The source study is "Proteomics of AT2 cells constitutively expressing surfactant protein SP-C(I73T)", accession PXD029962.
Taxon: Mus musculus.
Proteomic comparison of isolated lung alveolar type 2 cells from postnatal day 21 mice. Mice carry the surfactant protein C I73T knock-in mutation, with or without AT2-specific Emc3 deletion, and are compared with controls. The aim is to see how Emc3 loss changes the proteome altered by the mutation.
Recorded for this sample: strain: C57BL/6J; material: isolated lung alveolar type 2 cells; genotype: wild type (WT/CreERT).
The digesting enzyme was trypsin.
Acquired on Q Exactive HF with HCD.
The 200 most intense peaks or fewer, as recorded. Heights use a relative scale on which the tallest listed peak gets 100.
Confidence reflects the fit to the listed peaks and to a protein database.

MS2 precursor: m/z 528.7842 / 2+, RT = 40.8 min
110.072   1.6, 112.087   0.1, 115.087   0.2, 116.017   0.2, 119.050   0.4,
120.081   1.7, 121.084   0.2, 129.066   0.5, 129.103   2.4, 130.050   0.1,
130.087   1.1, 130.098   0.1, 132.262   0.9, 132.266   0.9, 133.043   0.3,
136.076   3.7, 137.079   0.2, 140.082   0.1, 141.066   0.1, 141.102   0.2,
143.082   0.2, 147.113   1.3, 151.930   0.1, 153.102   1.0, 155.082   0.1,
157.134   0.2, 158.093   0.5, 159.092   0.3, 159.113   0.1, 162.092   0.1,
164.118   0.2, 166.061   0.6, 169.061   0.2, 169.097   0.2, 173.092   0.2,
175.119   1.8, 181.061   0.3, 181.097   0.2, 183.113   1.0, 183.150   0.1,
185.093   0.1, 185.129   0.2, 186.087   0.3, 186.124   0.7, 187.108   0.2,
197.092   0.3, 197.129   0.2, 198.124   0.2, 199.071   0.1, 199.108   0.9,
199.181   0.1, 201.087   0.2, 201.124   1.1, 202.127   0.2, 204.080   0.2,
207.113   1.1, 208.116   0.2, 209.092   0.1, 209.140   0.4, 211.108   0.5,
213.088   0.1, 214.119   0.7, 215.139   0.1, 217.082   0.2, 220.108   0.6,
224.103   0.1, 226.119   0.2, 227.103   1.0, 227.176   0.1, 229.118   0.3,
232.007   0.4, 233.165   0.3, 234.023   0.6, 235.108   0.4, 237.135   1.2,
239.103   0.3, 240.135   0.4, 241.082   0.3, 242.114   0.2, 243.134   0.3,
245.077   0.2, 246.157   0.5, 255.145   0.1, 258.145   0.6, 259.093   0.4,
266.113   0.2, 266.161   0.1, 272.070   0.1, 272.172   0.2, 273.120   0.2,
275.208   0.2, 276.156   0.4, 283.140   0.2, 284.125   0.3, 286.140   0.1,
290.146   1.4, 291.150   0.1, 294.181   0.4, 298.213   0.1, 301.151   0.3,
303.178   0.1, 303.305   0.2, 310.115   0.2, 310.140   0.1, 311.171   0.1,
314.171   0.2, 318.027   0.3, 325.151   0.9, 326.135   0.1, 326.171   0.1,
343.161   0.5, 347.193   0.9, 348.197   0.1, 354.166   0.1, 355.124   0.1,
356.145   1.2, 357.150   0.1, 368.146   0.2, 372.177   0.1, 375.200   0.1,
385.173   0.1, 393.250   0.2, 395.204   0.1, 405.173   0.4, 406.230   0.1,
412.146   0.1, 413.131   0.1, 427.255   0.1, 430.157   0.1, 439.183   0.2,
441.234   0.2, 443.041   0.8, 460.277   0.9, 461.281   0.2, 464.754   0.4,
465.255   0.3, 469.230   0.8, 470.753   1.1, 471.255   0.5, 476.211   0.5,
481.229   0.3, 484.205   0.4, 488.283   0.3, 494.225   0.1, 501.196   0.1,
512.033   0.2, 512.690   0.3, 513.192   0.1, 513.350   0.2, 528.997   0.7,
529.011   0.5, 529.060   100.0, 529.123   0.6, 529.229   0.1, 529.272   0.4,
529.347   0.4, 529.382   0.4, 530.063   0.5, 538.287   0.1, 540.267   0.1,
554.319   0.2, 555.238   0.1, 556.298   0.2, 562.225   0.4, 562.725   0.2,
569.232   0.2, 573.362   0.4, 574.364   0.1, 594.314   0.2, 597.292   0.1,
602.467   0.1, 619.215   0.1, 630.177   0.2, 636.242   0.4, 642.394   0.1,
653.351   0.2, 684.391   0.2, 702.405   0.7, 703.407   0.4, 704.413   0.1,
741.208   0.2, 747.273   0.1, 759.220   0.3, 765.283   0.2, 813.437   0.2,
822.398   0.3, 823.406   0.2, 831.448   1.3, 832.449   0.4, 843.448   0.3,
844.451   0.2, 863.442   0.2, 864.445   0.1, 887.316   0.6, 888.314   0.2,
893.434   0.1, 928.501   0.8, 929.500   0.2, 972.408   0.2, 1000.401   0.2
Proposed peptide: [Carbamidomethyl]-APEEILAEK
Confidence: 0.85
Close rivals: something else (0.15)
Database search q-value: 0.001
Precursor neutral mass: 1055.554 Da
Annotated peaks: 129.07 b1 | 129.10 y1-H2O | 130.09 y1-NH3 | 147.11 y1 | 198.12 a2 | 226.12 b2 | 258.15 y2-H2O | 276.16 y2 | 347.19 y3 | 348.20 y3 13C | 460.28 y4 | 461.28 y4 13C | 464.75 y8^2 | 465.26 y8^2 13C | 484.21 b4 | 573.36 y5 | 574.36 y5 13C | 597.29 b5 | 684.39 y6-H2O | 702.41 y6 | 703.41 y6 13C | 704.41 y6 13C2 | 813.44 y7-H2O | 831.45 y7 | 832.45 y7 13C | 928.50 y8 | 929.50 y8 13C